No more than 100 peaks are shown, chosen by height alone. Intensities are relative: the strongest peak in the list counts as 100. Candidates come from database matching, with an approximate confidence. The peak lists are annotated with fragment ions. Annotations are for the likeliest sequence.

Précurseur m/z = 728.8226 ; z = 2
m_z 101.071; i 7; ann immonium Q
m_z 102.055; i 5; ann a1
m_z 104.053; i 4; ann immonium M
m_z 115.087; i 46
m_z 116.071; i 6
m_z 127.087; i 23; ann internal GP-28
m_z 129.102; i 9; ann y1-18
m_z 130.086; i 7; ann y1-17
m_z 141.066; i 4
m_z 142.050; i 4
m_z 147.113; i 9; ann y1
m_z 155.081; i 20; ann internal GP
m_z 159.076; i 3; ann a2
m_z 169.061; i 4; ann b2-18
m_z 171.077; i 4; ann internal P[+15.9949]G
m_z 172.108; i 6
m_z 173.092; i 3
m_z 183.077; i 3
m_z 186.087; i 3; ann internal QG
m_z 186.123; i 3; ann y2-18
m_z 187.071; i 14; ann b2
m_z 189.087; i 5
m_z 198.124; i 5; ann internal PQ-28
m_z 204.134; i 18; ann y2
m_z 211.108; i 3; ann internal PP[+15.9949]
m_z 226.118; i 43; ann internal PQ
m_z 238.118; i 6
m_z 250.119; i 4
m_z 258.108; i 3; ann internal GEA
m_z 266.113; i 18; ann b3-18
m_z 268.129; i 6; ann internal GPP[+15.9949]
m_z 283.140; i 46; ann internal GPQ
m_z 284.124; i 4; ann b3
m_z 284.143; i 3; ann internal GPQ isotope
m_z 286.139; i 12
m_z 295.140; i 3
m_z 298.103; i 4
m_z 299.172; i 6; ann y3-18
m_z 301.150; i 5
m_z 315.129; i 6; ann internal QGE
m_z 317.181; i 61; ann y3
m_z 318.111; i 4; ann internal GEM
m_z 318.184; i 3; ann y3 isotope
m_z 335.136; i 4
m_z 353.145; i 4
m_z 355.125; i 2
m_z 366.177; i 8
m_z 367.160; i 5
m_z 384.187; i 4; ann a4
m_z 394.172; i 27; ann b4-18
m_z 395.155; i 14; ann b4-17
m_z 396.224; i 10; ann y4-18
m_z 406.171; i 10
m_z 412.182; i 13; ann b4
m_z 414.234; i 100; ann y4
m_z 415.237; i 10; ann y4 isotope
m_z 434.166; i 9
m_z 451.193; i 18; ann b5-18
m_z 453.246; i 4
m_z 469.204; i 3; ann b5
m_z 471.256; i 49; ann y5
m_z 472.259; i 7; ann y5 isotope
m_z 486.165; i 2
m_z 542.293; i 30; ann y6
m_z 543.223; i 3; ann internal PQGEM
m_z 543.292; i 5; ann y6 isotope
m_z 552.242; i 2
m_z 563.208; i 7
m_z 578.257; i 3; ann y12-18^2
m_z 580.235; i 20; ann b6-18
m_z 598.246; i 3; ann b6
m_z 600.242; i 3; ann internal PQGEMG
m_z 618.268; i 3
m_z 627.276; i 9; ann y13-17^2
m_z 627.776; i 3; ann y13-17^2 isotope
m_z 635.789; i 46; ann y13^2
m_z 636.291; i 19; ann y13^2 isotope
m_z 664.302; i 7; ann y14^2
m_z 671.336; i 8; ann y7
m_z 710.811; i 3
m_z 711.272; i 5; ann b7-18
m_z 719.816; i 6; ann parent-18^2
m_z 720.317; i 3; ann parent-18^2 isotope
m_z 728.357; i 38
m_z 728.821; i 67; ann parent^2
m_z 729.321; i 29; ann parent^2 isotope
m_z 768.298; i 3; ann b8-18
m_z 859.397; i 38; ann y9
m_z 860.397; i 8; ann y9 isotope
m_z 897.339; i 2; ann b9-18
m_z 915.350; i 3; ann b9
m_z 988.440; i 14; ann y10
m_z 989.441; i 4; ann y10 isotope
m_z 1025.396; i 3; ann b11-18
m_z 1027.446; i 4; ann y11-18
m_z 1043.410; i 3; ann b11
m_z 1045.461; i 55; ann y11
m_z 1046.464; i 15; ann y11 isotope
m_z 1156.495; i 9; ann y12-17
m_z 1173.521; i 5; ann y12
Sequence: EGPQGEMGEAGPP[+15.9949]GK (almost certain)
Formula: C59H93N17O24S
Monoisotopic mass: 1455.6300 Da
Error: +0.4 ppm
Source protein: Bm2854 (Bm2854, A0A0K0J7S1)
Organism: Brugia malayi
Neutral mass: 1455.631 Da

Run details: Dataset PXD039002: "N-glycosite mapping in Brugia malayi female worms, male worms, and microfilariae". Sample origin: Brugia malayi. Sample conditions: material: whole worms; time: adult male; treatment: PNGase F deglycosylation in 18O water; extract: total tryptic peptides (no enrichment). Peptides were generated by digestion with trypsin. The spectra were recorded on Q Exactive.